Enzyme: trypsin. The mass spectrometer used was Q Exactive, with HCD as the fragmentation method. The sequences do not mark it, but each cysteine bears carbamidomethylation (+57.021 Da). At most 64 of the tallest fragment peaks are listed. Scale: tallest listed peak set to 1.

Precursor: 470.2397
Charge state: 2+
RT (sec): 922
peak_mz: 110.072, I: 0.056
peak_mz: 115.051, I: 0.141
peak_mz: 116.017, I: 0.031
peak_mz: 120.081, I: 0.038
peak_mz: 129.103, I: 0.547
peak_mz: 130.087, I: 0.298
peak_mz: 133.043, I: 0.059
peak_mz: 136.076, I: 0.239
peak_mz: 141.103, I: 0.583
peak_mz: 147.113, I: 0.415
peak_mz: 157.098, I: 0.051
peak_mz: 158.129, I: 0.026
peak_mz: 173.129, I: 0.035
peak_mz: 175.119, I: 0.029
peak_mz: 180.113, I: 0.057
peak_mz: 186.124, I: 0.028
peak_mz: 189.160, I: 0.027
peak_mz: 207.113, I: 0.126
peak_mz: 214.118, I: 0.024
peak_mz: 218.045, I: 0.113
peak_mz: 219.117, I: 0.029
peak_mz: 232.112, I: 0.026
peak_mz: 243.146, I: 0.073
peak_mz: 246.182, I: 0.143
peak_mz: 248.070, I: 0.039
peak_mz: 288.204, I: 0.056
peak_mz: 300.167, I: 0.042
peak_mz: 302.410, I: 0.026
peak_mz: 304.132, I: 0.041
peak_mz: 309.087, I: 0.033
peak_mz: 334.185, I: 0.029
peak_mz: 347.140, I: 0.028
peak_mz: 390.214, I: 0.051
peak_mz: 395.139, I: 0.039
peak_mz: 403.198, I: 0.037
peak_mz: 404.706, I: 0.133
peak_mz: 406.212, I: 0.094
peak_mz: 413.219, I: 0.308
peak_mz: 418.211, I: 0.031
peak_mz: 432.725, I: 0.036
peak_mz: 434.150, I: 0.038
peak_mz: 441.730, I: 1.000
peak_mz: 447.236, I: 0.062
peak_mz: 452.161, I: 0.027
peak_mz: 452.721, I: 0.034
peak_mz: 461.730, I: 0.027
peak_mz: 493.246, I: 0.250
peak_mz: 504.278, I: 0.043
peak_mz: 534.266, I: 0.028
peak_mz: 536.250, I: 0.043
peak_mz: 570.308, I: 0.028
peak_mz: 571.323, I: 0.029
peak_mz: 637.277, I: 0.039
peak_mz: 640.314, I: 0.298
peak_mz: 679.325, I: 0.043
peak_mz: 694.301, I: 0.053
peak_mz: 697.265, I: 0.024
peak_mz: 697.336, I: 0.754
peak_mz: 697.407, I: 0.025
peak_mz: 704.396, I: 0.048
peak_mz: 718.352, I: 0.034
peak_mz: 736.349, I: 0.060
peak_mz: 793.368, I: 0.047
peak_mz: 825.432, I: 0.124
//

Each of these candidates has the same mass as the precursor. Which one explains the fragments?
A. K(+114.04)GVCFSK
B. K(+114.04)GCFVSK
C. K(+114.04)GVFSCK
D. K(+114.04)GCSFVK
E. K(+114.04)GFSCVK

E, namely K(+114.04)GFSCVK. Matched b and y ions by option: 5 for A, 6 for B, 5 for C, 7 for D and 11 for E.

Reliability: 99%
Fragment ions: immonium F 120.081 | y1-H2O 129.103 | y1-NH3 130.087 | immonium C(cam) 133.043 | y1 147.113 | y2 246.182 | b2 300.167 | internal SCV 347.140 | internal FSC 395.139 | y3 406.212 | b3 447.236 | internal GFSC 452.161 | precursor-NH3^2+ 461.730 | y4 493.246 | b4 534.266 | y5 640.314 | y6-H2O 679.325 | b5 694.301 | y6 697.336 | b6 793.368